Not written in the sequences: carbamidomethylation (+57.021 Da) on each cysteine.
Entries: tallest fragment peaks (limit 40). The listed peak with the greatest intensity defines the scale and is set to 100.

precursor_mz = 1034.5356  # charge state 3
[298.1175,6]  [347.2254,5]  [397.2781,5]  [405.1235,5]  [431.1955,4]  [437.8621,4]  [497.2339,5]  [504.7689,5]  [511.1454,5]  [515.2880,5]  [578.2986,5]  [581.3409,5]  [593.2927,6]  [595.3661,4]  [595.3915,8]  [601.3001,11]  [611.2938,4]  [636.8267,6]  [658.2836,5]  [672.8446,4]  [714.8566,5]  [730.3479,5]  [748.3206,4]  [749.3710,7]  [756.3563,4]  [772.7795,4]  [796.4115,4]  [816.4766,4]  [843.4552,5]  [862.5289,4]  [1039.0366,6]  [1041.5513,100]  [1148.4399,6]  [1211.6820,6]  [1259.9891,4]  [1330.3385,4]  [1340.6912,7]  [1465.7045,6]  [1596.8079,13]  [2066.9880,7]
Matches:
1. AVLTIDETGTEAAAATVFEAVPMSMPPILR	0.60
Neutral mass: 3100.585 Da
Peak labels:
[298.1175,6][?]  [347.2254,5][?]  [397.2781,5][?]  [405.1235,5][?]  [431.1955,4][?]  [437.8621,4][?]  [497.2339,5][?]  [504.7689,5][?]  [511.1454,5][?]  [515.2880,5][?]  [578.2986,5][?]  [581.3409,5][?]  [593.2927,6][?]  [595.3661,4][?]  [595.3915,8][y5]  [601.3001,11][?]  [611.2938,4][?]  [636.8267,6][?]  [658.2836,5][?]  [672.8446,4][?]  [714.8566,5][?]  [730.3479,5][?]  [748.3206,4][?]  [749.3710,7][?]  [756.3563,4][?]  [772.7795,4][?]  [796.4115,4][?]  [816.4766,4][?]  [843.4552,5][b8]  [862.5289,4][?]  [1039.0366,6][?]  [1041.5513,100][y9]  [1148.4399,6][?]  [1211.6820,6][y11]  [1259.9891,4][?]  [1330.3385,4][?]  [1340.6912,7][y12]  [1465.7045,6][?]  [1596.8079,13][b17-H2O]  [2066.9880,7][?]

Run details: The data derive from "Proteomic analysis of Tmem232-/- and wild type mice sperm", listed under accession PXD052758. Source organism: Mus musculus. Sample conditions: material: sperm from caudal epididymis; time: 8 weeks old; multiplexed genotypes: Tmem232 knockout and wild type. Digestion protease: trypsin. Note that the instrument was timsTOF Pro. The software merged each recognised isotope cluster into one peak at charge 1.